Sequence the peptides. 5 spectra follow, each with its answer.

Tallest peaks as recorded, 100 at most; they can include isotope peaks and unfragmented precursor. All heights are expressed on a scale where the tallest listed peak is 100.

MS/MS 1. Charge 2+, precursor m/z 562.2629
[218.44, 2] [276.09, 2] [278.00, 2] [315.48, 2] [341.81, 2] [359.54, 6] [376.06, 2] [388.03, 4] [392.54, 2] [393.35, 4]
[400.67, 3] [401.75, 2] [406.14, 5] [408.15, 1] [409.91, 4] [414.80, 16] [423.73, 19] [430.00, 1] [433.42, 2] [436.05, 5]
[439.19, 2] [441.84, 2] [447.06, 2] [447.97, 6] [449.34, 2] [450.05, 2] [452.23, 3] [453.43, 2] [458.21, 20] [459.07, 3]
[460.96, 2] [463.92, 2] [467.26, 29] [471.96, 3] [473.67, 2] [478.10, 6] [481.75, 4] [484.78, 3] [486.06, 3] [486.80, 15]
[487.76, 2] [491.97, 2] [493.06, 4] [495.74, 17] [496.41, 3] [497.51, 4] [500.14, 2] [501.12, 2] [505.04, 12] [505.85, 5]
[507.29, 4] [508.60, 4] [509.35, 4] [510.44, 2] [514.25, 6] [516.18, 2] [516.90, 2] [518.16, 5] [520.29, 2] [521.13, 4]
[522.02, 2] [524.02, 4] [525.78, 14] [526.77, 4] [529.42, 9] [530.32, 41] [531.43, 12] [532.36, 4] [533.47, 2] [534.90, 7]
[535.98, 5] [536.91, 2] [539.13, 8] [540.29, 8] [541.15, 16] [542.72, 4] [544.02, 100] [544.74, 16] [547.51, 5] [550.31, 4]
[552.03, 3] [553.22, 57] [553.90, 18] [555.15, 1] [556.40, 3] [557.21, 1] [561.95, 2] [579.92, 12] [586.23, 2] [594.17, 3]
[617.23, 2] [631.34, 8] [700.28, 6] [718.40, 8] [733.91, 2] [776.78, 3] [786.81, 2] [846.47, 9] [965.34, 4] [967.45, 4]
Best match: [TMT6plex]-YHTSQSGD
Confidence: very strong, 99%
Formula: C44[13C]4H71N12[15N]O18
Precursor error: -2.9 ppm
Fragment annotation:
m/z 278.00: y3
m/z 406.14: y4
m/z 594.17: y6
m/z 393.35: b1
m/z 530.32: b2
m/z 631.34: b3
m/z 718.40: b4
m/z 846.47: b5
m/z 423.73: b5^2
m/z 467.26: b6^2
m/z 495.74: b7^2
m/z 553.22: precursor-18^2
m/z 531.43: b2 iso1

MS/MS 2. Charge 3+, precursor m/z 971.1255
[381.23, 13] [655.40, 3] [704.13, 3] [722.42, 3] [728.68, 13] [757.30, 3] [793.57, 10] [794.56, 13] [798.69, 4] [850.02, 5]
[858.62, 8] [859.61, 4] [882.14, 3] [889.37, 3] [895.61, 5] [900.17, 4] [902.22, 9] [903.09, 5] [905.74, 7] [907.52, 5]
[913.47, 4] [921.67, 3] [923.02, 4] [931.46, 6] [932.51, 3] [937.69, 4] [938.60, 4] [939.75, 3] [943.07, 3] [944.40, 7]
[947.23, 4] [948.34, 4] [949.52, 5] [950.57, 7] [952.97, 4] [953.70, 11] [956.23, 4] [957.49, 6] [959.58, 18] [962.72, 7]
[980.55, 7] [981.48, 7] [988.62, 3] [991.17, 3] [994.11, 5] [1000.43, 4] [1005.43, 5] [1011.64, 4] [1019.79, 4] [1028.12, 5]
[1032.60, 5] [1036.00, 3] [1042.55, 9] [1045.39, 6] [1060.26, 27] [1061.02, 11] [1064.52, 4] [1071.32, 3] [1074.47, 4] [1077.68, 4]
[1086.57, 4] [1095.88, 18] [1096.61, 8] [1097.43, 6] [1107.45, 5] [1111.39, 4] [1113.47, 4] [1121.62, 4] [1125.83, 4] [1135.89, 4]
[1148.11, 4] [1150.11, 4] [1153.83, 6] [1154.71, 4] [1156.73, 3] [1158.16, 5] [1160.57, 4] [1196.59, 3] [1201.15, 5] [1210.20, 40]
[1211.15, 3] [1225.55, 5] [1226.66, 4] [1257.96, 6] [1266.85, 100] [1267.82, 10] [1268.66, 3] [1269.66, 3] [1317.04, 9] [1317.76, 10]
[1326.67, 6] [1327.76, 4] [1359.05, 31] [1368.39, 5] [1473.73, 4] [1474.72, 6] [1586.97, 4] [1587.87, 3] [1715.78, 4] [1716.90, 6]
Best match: [TMT6plex]-LFC[Carbamidomethyl]SGSVSSATFLESC[Carbamidomethyl]GVADLITTC[Carbamidomethyl]
Confidence: strong, 90%
Formula: C121[13C]4H200N29[15N]O43S3
Precursor error: -3.6 ppm
Fragment annotation:
m/z 381.23: y3
m/z 722.42: y6
m/z 793.57: y7
m/z 949.52: y9
m/z 1196.59: y11
m/z 794.56: b5
m/z 980.55: b7
m/z 1326.67: b11
m/z 1473.73: b12
m/z 1586.97: b13
m/z 858.62: b14^2
m/z 902.22: b15^2
m/z 1060.26: b18^2
m/z 1095.88: b19^2
m/z 1317.04: b23^2
m/z 728.68: b12-18^2
m/z 1327.76: b11 iso1
m/z 1587.87: b13 iso1

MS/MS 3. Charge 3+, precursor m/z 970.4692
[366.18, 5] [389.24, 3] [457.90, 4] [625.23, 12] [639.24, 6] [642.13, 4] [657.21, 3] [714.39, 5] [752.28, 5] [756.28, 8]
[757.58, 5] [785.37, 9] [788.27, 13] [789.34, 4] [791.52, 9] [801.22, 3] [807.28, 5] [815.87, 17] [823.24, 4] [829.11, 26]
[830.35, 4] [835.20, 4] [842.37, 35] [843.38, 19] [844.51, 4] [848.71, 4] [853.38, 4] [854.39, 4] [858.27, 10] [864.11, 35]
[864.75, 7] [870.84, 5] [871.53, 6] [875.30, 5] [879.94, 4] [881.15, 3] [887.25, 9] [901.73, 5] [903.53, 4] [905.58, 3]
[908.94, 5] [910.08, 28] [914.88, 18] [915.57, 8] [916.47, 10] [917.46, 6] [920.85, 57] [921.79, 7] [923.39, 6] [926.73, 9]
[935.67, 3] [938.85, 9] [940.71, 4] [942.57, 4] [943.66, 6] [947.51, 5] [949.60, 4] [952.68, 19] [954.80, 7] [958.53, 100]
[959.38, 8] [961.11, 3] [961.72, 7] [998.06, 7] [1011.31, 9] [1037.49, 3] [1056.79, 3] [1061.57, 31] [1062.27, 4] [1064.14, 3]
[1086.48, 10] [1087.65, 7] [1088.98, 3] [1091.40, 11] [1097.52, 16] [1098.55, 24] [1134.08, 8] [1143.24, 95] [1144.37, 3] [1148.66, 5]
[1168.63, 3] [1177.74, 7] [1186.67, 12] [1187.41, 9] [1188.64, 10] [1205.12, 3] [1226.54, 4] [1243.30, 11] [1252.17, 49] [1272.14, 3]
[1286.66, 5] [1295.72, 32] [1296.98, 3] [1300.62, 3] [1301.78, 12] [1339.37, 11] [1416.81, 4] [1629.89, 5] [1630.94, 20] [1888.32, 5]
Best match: [TMT6plex]-DGVLDSVTDQDSK[TMT6plex]DSTYSMSSTL
Confidence: very strong, 99%
Formula: C115[13C]8H199N27[15N]2O49S
Precursor error: -1.5 ppm
Fragment annotation:
m/z 625.23: y6
m/z 788.27: y7
m/z 1091.40: y10
m/z 947.51: y15^2
m/z 998.06: y16^2
m/z 1148.66: y19^2
m/z 1205.12: y20^2
m/z 915.57: b7
m/z 910.08: b13^2
m/z 1011.31: b15^2
m/z 1061.57: b16^2
m/z 1143.24: b17^2
m/z 1186.67: b18^2
m/z 1252.17: b19^2
m/z 1295.72: b20^2
m/z 1339.37: b21^2
m/z 389.24: y4-18
m/z 958.53: b14-18^2
m/z 1134.08: b17-18^2
m/z 1243.30: b19-18^2
m/z 938.85: y15-17^2 or y15-18^2
m/z 789.34: y7 iso1

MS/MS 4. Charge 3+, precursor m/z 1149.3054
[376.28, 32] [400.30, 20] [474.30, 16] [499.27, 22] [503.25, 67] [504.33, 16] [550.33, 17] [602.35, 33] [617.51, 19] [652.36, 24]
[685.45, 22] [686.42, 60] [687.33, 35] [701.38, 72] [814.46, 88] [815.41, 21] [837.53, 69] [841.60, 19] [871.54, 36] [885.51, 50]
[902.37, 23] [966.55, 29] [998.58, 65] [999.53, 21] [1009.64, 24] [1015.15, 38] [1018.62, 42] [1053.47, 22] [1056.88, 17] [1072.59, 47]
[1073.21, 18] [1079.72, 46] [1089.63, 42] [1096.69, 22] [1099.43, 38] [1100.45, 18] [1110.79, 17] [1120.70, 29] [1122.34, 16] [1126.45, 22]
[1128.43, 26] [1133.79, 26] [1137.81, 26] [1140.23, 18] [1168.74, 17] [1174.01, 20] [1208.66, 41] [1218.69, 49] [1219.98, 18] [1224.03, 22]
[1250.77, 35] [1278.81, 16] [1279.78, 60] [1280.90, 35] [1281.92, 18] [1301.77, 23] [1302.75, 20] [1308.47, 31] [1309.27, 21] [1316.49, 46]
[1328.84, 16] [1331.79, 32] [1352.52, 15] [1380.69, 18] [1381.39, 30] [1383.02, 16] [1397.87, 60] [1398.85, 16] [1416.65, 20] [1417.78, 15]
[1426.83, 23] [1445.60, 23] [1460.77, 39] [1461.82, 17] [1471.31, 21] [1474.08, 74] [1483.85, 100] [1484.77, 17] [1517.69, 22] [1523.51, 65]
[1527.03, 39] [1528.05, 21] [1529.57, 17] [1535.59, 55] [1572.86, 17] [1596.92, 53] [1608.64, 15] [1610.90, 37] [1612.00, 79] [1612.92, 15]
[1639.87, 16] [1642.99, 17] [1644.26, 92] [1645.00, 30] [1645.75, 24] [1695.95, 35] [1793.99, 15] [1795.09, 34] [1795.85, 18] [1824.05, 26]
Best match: [TMT6plex]-AVVGEEALTSDDLLYLEFLQK[TMT6plex]FEK[TMT6plex] picked at isotope +1
Confidence: very strong, 99%
Formula: C151[13C]12H257N30[15N]3O47
Fragment annotation:
m/z 376.28: y1
m/z 652.36: y3
m/z 1009.64: y4
m/z 1137.81: y5
m/z 1250.77: y6
m/z 1397.87: y7
m/z 1527.03: y8
m/z 1639.87: y9
m/z 1015.15: y12^2
m/z 1072.59: y13^2
m/z 1174.01: y15^2
m/z 1316.49: y18^2
m/z 1380.69: y19^2
m/z 1445.60: y20^2
m/z 1474.08: y21^2
m/z 1523.51: y22^2
m/z 1572.86: y23^2
m/z 400.30: b2
m/z 499.27: b3
m/z 685.45: b5
m/z 814.46: b6
m/z 885.51: b7
m/z 998.58: b8
m/z 1301.77: b11
m/z 1416.65: b12
m/z 1642.99: b14
m/z 1218.69: b20^2
m/z 1535.59: b23^2
m/z 1120.70: y5-17
m/z 1168.74: b10-18
m/z 815.41: b6 iso1
m/z 999.53: b8 iso1
m/z 1302.75: b11 iso1
m/z 1398.85: y7 iso1
m/z 1417.78: b12 iso1
m/z 1528.05: y8 iso1

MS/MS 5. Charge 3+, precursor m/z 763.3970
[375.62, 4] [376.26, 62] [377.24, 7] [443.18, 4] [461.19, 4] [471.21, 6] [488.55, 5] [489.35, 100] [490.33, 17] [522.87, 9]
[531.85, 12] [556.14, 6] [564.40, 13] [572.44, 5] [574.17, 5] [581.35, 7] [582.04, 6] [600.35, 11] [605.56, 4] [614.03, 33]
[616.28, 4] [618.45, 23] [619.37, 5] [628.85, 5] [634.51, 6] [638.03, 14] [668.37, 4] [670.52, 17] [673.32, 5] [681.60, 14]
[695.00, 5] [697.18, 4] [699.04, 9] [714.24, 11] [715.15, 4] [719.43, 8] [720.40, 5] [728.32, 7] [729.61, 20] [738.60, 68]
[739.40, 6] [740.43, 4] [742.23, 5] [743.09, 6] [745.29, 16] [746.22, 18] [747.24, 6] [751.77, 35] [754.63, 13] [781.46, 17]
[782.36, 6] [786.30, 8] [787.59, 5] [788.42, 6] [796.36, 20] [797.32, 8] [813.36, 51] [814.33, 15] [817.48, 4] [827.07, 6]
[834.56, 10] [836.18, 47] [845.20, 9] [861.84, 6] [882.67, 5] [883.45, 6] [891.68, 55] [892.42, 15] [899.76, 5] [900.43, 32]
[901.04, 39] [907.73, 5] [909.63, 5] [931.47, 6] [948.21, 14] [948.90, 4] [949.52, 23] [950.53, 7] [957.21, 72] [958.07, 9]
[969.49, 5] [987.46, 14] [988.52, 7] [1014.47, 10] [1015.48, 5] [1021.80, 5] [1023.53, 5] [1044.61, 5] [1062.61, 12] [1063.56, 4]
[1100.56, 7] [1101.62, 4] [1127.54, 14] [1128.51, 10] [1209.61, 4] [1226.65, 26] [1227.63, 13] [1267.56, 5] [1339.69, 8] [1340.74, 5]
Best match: VENQENVSNLVIDDTELK[TMT6plex]
Confidence: very strong, 99%
Formula: C94[13C]4H163N24[15N]O37
Precursor error: -2.4 ppm
Fragment annotation:
m/z 376.26: y1
m/z 489.35: y2
m/z 618.45: y3
m/z 719.43: y4
m/z 834.56: y5
m/z 949.52: y6
m/z 1062.61: y7
m/z 531.85: y7^2
m/z 581.35: y8^2
m/z 638.03: y9^2
m/z 695.00: y10^2
m/z 738.60: y11^2
m/z 845.20: y13^2
m/z 909.63: y14^2
m/z 471.21: b4
m/z 600.35: b5
m/z 714.24: b6
m/z 813.36: b7
m/z 1014.47: b9
m/z 1127.54: b10
m/z 564.40: b10^2
m/z 1226.65: b11
m/z 614.03: b11^2
m/z 1339.69: b12
m/z 670.52: b12^2
m/z 836.18: b15^2
m/z 957.21: b17^2
m/z 817.48: y5-17
m/z 931.47: y6-18
m/z 1044.61: y7-18
m/z 729.61: y11-18^2
m/z 796.36: b7-17
m/z 1209.61: b11-17
m/z 891.68: b16-18^2
m/z 948.21: b17-18^2
m/z 900.43: b8 or b16^2
m/z 377.24: y1 iso1
m/z 490.33: y2 iso1
m/z 619.37: y3 iso1
m/z 715.15: b6 iso1
m/z 797.32: b7-17 iso1
m/z 814.33: b7 iso1
m/z 950.53: y6 iso1
m/z 1015.48: b9 iso1
m/z 1063.56: y7 iso1
m/z 1128.51: b10 iso1
m/z 1227.63: b11 iso1
m/z 1340.74: b12 iso1

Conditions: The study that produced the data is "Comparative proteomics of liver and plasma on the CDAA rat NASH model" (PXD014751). Sample from Rattus norvegicus. Recorded for this sample: strain: Han Wistar (RjHan:WI); time: 12 weeks on diet; diet: CDAA and CSAA animals mixed in one TMT plex. The protease used was trypsin. Instrument: Orbitrap Fusion Lumos (fragmentation by CID). Fragment tolerance: 0.5 m/z.